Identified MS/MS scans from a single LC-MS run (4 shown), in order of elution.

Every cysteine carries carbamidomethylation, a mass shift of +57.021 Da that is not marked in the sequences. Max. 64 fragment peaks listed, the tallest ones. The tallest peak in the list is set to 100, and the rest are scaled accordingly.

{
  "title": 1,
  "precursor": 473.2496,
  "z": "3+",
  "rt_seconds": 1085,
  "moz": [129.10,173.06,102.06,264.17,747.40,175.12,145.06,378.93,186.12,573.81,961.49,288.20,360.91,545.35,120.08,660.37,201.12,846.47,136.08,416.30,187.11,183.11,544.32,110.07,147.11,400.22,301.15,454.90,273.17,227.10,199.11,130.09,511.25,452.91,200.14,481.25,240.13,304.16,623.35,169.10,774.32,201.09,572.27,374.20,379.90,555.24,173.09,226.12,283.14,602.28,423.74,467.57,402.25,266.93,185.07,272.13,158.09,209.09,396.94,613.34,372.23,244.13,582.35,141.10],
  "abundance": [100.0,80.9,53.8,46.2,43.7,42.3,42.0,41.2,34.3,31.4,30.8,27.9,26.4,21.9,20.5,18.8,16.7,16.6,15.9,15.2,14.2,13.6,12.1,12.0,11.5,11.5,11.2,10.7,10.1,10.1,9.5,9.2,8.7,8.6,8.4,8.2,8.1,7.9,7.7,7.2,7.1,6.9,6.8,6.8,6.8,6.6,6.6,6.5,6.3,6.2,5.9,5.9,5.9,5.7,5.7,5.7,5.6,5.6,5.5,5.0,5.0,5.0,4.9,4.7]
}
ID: [Carbamyl]-EVGKDVSDEKLR
Confidence in the match: firm, 99%
Modified residues: carbamylation on the N-terminus
Precursor mass error: +4.3 ppm
Matched intensity: 57%
Assignments:
  175.12 y1
  288.20 y2
  416.30 y3
  273.17 y4^2+
  660.37 y5
  747.40 y6
  374.20 y6^2+
  846.47 y7
  423.74 y7^2+
  961.49 y8
  481.25 y8^2+
  573.81 y10^2+
  623.35 y11^2+
  173.06 b1
  272.13 b2
  572.27 b5
  158.09 y1-NH3
  200.14 y3-NH3^2+
  264.17 y4-H2O^2+
  555.24 b5-NH3
  145.06 a1
  244.13 a2
  301.15 a3
  467.57 p-NH3^3+
  169.10 int. VS-H2O
  186.12 int. GK
  187.11 int. VS
  400.22 int. VGKD
  102.06 immonium E

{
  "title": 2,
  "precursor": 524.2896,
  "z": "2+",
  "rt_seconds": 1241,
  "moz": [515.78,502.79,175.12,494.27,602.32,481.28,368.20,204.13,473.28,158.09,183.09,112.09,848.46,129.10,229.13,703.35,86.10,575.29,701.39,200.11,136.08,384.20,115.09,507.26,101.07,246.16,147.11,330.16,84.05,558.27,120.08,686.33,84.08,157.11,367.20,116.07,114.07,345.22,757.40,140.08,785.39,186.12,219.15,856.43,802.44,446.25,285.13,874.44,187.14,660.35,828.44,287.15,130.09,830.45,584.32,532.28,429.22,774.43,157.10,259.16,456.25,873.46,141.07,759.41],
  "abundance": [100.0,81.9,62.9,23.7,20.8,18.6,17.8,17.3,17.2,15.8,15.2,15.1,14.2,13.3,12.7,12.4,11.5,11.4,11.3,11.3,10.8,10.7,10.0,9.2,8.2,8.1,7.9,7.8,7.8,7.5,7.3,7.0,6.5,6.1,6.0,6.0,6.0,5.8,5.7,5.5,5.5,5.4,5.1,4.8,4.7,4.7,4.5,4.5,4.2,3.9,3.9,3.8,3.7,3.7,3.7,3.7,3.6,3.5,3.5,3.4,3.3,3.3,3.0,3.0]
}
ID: [Carbamyl]-RFVEQVAR
Confidence in the match: firm, 99%
Modified residues: carbamylation on the N-terminus
Precursor mass error: +2.4 ppm
Matched intensity: 54%
Assignments:
  175.12 y1
  246.16 y2
  345.22 y3
  473.28 y4
  602.32 y5
  701.39 y6
  848.46 y7
  200.11 b1
  446.25 b3
  575.29 b4
  703.35 b5
  873.46 b7
  157.11 y1-H2O
  158.09 y1-NH3
  229.13 y2-NH3
  456.25 y4-NH3
  584.32 y5-H2O
  830.45 y7-H2O
  330.16 b2-NH3
  429.22 b3-NH3
  558.27 b4-NH3
  686.33 b5-NH3
  785.39 b6-NH3
  856.43 b7-NH3
  515.78 p-NH3^2+
  84.05 immonium E-H2O
  101.07 immonium Q
  112.09 immonium R-NH3
  120.08 immonium F

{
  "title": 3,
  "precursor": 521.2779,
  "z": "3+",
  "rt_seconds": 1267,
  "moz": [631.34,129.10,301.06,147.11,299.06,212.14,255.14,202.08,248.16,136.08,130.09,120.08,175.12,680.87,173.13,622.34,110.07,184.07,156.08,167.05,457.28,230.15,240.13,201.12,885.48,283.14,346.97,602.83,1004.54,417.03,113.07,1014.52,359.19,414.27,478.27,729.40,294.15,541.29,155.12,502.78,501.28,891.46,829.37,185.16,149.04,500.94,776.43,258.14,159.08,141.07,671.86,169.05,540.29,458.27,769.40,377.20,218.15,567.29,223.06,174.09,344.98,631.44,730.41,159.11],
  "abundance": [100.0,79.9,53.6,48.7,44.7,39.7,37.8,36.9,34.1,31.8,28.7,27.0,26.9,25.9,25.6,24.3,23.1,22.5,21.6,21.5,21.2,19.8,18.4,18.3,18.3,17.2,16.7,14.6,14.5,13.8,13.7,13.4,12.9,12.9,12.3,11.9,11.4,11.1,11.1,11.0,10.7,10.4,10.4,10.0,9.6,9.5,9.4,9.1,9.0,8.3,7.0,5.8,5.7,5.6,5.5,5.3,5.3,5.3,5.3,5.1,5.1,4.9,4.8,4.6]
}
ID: [Carbamyl]-GTVGSILDRKDETK
Confidence in the match: firm, 99%
Modified residues: carbamylation on the N-terminus
Precursor mass error: +0.7 ppm
Matched intensity: 45%
Assignments:
  147.11 y1
  248.16 y2
  377.20 y3
  776.43 y6
  891.46 y7
  1004.54 y8
  502.78 y8^2+
  602.83 y10^2+
  631.34 y11^2+
  680.87 y12^2+
  202.08 b2
  129.10 y1-H2O
  130.09 y1-NH3
  230.15 y2-H2O
  359.19 y3-H2O
  622.34 y11-H2O^2+
  184.07 b2-H2O
  283.14 b3-H2O
  174.09 a2
  240.13 int. TVG-H2O
  258.14 int. TVG

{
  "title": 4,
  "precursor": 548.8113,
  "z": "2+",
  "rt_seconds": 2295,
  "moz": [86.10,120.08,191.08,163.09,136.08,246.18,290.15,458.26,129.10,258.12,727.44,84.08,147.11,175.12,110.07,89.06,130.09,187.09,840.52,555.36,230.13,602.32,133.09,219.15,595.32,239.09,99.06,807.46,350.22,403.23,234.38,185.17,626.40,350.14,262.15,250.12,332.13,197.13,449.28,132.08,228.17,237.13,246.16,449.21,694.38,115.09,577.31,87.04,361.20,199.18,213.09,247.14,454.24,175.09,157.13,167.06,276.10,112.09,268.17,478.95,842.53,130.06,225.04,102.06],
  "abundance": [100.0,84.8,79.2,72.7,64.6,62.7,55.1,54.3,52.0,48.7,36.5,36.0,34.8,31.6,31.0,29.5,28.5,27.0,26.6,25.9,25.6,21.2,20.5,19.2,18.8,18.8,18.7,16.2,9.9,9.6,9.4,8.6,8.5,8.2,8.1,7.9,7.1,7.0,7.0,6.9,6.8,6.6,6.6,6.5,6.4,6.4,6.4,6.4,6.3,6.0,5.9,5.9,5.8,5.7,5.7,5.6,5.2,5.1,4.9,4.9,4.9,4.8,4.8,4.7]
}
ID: [Carbamyl]-FVLVHPDVK
Confidence in the match: firm, 99%
Modified residues: carbamylation on the N-terminus
Precursor mass error: +0.3 ppm
Matched intensity: 59%
Assignments:
  147.11 y1
  246.18 y2
  361.20 y3
  458.26 y4
  595.32 y5
  694.38 y6
  807.46 y7
  191.08 b1
  290.15 b2
  403.23 b3
  129.10 y1-H2O
  130.09 y1-NH3
  228.17 y2-H2O
  577.31 y5-H2O
  163.09 a1
  262.15 a2
  213.09 int. PD
  237.13 int. VH
  350.14 int. HPD
  350.22 int. LVH
  449.21 int. VHPD
  449.28 int. VLVH
  84.08 immonium K-NH3
  86.10 immonium L/I
  110.07 immonium H
  120.08 immonium F

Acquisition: Sampled organism(s): Homo sapiens. Sample conditions: material: lung tissue; clinical group: lung squamous cell carcinoma tumor; method: label-free LC-MS/MS, Q Exactive, basic reversed-phase fractionation; fraction: bRPLC fraction 09. Protease used: trypsin. The experiment used HCD for fragmentation.